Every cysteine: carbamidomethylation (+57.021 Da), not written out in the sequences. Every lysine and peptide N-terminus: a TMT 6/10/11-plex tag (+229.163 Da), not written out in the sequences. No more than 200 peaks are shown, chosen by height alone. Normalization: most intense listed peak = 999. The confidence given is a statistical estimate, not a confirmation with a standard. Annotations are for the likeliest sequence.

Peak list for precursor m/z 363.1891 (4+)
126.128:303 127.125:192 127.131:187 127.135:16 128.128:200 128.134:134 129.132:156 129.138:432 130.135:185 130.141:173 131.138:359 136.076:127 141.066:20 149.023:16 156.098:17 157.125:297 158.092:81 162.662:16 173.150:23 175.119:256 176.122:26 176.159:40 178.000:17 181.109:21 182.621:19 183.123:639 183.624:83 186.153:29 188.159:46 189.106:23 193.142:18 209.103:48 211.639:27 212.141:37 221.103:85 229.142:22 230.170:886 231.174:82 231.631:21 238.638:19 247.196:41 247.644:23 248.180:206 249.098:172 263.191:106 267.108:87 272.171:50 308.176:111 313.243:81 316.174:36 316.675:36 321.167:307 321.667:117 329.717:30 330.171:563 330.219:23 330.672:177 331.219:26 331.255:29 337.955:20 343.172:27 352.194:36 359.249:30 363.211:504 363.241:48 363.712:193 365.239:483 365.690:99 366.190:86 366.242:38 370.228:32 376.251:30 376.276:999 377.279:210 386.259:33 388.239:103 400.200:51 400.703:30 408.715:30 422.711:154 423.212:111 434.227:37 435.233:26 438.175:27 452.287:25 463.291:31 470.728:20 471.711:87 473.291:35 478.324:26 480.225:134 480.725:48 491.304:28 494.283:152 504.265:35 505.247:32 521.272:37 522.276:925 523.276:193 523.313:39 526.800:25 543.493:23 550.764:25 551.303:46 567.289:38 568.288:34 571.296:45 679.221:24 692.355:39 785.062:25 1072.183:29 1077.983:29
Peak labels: 376.28 (y1) | 522.28 (b2) | 230.17 (tag ion) | 330.17 (b3++) | 365.24 (a1) | 129.14 (reporter ion) | 131.14 (reporter ion) | 321.17 (b3-H2O++) | 126.13 (reporter ion) | 377.28 (y1 iso1) | 128.13 (reporter ion) | 523.28 (b2 iso1) | 127.13 (reporter ion) | 127.13 (reporter ion) | 130.14 (reporter ion) | 330.67 (b3++ iso1) | 130.14 (reporter ion) | 249.10 (internal EH-H2O) | 129.13 (reporter ion) | 422.71 (b5++) | 494.28 (a2) | 480.23 (b6++) | 128.13 (reporter ion) | 136.08 (immonium Y) | 321.67 (b3-H2O++ iso1) | 423.21 (b5++ iso1) | 365.69 (b4++) | 267.11 (internal EH) | 471.71 (b6-NH3++) | 366.19 (b4++ iso1) | 231.17 (tag ion iso1) | 209.10 (internal HA) | 480.73 (b6++ iso1) | 366.24 (a1 iso1) | 473.29 (y2-H2O) | 504.27 (b2-H2O) | 359.25 (y1-NH3) | 491.30 (y2) | 438.18 (internal HAND) | 181.11 (internal HA-CO) | 127.14 (reporter ion)
Proposed sequence: YEHANDDK
Probability: 0.98
Formula: C57[13C]8H98N14[15N]2O21
Precursor mass error: -2.0 ppm
Intensity explained: 66%
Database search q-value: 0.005
From protein: Pyridoxal-dependent decarboxylase domain-containing protein 1 (PDXDC1, Q6P996)
Taxon: Homo sapiens

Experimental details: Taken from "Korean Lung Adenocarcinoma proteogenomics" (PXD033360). Organism: Homo sapiens. Proteins were digested with trypsin. Instrument: Q Exactive; fragmentation: HCD.